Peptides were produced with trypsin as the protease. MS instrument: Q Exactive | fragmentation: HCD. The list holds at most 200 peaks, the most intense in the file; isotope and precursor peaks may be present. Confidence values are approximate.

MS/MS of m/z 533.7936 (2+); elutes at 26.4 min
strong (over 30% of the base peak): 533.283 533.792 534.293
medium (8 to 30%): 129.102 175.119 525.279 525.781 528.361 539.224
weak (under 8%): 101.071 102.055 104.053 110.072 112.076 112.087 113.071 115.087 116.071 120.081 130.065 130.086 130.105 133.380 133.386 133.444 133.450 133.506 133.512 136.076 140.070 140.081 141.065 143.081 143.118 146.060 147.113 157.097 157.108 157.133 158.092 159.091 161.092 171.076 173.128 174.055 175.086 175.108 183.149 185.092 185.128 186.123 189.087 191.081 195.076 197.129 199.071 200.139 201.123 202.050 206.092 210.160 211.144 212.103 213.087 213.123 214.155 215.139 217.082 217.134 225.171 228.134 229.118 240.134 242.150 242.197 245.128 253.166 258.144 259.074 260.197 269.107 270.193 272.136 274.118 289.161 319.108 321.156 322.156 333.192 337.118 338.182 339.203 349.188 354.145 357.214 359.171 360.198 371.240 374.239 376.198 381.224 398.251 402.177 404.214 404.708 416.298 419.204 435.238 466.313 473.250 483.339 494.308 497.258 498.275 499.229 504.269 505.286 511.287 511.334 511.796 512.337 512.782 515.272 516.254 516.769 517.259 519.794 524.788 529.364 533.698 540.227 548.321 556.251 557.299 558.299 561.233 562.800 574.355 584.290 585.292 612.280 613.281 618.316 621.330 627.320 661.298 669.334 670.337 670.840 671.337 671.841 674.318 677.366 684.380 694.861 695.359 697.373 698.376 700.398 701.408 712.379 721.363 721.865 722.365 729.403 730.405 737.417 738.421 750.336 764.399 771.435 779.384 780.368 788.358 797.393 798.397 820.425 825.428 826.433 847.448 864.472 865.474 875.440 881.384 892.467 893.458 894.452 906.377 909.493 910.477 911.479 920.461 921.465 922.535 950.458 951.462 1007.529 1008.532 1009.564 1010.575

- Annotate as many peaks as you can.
  175.119 y1; 338.182 y2; 556.251 y3; 669.334 y4; 797.393 y5; 910.477 y6; 270.193 b2; 398.251 b3; 511.334 b4; 729.403 b5; 892.467 b6; 157.108 y1-18; 158.092 y1-17; 321.156 y2-17; 539.224 y3-17; 780.368 y5-17; 893.458 y6-17; 253.166 b2-17; 381.224 b3-17; 494.308 b4-17; 712.379 b5-17; 875.440 b6-17; 242.197 a2; 483.339 a4; 701.408 a5; 864.472 a6; 524.788 prec-18(2+); 525.279 prec-17(2+); 533.792 prec(2+); 214.155 int LQ-28; 242.150 int LQ; 101.071 imm(Q); 112.087 imm(R-17); 136.076 imm(Y); 159.091 imm(W); 322.156 y2-17 isotope; 512.337 b4 isotope; 525.781 prec-17(2+) isotope; 534.293 prec(2+) isotope; 540.227 y3-17 isotope; 670.337 y4 isotope; 730.405 b5 isotope; 798.397 y5 isotope; 865.474 a6 isotope; 911.479 y6 isotope

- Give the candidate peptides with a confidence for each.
  - RLQIW[Dioxidation]YR	90%